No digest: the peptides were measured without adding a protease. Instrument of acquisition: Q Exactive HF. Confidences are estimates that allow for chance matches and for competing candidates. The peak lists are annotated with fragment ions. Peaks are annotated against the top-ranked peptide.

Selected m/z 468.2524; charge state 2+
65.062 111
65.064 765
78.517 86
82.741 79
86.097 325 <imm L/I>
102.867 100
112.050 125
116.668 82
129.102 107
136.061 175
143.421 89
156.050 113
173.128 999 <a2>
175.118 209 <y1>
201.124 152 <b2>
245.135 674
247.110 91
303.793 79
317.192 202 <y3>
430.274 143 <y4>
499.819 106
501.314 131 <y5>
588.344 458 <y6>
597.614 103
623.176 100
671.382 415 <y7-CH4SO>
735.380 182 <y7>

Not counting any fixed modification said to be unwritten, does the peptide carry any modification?
Yes, oxidation on M3.

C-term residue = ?
R, that is, arginine.

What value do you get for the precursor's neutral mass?
It is 934.490 Da, since (m/z − 1.00728) × 2 gives that value.

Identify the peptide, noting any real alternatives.
1) SLM[Oxidation]SALAAR (confident)

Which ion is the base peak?
m/z 173.128 corresponds to a2, i.e. the first 2 residues (SL), charge 1+, minus CO.

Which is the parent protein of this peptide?
Bifunctional methylenetetrahydrofolate dehydrogenase/cyclohydrolase, mitochondrial (MTHFD2, P13995), residues 5 to 13.

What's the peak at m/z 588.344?
At m/z 588.344 the ion is y6, which denotes the last 6 residues (SALAAR), charge 1+.

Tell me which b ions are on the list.
b2.